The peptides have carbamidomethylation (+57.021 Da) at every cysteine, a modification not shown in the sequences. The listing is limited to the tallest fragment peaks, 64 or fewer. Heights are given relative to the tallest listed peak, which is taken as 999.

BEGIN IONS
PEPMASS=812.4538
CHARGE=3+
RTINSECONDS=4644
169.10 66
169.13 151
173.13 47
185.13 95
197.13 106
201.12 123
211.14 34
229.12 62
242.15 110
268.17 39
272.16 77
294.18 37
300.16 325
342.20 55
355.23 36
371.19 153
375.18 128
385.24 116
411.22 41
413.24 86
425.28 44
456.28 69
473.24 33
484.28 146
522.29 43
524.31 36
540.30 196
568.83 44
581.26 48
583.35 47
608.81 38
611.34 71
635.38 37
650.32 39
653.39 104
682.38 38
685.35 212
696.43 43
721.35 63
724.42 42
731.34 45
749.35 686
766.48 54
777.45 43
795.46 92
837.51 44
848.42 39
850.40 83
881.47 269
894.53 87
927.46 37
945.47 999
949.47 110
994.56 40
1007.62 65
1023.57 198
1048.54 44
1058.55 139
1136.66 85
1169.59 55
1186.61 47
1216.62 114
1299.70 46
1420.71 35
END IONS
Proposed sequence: LADIAPTILDILQLPVPAEM[Oxidation]TGK
ID confidence: 99%
Formula: C110H187N25O34S | Mass error: +0.1 ppm | Intensity explained: 82% | Backbone bonds with an ion: 14 of 22 | Protein: 2,3-bisphosphoglycerate-independent phosphoglycerate mutase (gpmI, P74507) | Position in protein: 489-511 | Precursor neutral mass: 2434.340 Da | Residues whose order the peaks leave open: L1-A2, P6-T7, L9-D10, P17-A18, E19-K23
Ion assignments:
  581.26 y5
  749.35 y7 +PA
  375.18 y7 2+
  848.42 y8 +V
  945.47 y9 +P
  473.24 y9 2+
  1058.55 y10 +L
  1186.61 y11 +Q
  1299.70 y12 +L
  185.13 b2 +LA
  300.16 b3 +D
  413.24 b4 +I
  484.28 b5 +A
  682.38 b7 +PT
  795.46 b8 +I
  1023.57 b10 +LD
  1136.66 b11 +I
  685.35 y7-CH4SO
  731.34 y7-H2O
  881.47 y9-CH4SO
  927.46 y9-H2O
  994.56 y10-CH4SO
  1169.59 y11-NH3
  777.45 b8-H2O
  272.16 a3
  385.24 a4
  456.28 a5
  169.10 internal-AP
  169.13 internal-PV-CO
  197.13 internal-PV
  201.12 internal-DI-CO
  211.14 internal-LP
  229.12 internal-DI
  242.15 internal-LQ
  268.17 internal-VPA
  294.18 internal-PVP
  342.20 internal-ILD
  355.23 internal-ILQ
  371.19 internal-ADIA
  425.28 internal-PTIL
  540.30 internal-PTILD
  653.39 internal-PTILDI

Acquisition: Species sampled: Synechocystis sp. PCC 6803 substr. GT-I. The study asks why oscillating transcription under day-night cycles does not translate into oscillating protein levels in cyanobacteria. Synechocystis sp. PCC 6803 was grown in a turbidostat photobioreactor under an artificial sinusoidal day-night light regime and sampled at five diurnal time points in duplicate. The runs are the shotgun proteomics layer of a transcriptome, translatome and proteome comparison. Sample details: strain: PCC 6803 substrain GT-I; material: cells; medium: BG-11; setting: turbidostat photobioreactor, artificial day-night light regime, 7% CO2. Digest: trypsin. The measurements used Q Exactive HF as the mass spectrometer and HCD for fragmentation.